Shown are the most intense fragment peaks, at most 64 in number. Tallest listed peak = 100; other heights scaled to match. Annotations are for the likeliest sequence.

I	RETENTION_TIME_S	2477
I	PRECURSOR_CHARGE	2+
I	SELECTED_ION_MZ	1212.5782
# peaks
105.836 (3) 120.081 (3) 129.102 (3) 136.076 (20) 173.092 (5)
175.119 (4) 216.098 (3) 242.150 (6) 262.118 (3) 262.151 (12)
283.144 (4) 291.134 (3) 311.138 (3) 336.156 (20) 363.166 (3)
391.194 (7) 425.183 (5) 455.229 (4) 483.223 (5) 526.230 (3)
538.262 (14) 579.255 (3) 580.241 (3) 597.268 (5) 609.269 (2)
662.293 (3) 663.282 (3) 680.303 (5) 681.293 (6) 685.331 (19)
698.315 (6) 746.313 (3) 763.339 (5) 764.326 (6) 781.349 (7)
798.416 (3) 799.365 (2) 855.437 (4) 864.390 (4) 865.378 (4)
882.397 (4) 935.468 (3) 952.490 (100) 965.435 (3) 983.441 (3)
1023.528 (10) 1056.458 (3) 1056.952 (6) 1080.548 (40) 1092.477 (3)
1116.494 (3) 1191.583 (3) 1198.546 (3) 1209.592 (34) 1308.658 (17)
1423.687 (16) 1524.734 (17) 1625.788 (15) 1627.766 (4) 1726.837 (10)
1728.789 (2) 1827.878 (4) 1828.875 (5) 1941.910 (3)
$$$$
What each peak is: 952.490 is y8; 1080.548 is y10; 1209.592 is y11; 336.156 is b3; 136.076 is Y immonium; 685.331 is y5; 1524.734 is y14; 1308.658 is y12; 1423.687 is y13; 1625.788 is y15; 538.262 is y4; 262.151 is y2; 1023.528 is y9; 1726.837 is y16; 781.349 is b7-18; 391.194 is y3; 698.315 is b6; 681.293 is b6-17; 1828.875 is y17 iso1; 597.268 is b5; 680.303 is b6-18; 483.223 is b4; 425.183 is internal-YFN; 173.092 is b2; 1827.878 is y17; 455.229 is a4; 855.437 is y7; 175.119 is y1; 283.144 is internal-YF-28; 882.397 is b8-18; 363.166 is internal-FNT; 120.081 is F immonium; 935.468 is y8-17; 580.241 is b5-17; 216.098 is internal-NT; 1941.910 is y18; 1116.494 is b10; 798.416 is y6; 311.138 is internal-YF; 262.118 is internal-FN; 983.441 is b9-18; 1191.583 is y11-18; 526.230 is internal-YFNT; 579.255 is b5-18; 799.365 is b7
Assignment: TAYFNTTTTDVEGAPGLFFESR
Confidence: 0.99
PTMs: none; Chemical formula: C109H158N26O37; Precursor mass error: +5.7 ppm; Share of listed intensity explained: 87%; Bonds covered: 20 of 21; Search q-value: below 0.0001; Organism: Akkermansia muciniphila; Order not shown by the fragments: T1-A2

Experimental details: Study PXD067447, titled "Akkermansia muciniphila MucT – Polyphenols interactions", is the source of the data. The sample originates from Akkermansia muciniphila ATCC BAA-835. Sample details: strain: MucT (ATCC BAA-835); material: cells; medium: basal medium; treatment: vehicle control; time: 12 h. The digesting enzyme was trypsin. Tandem mass spectra were obtained on Orbitrap Exploris 480 by means of HCD fragmentation.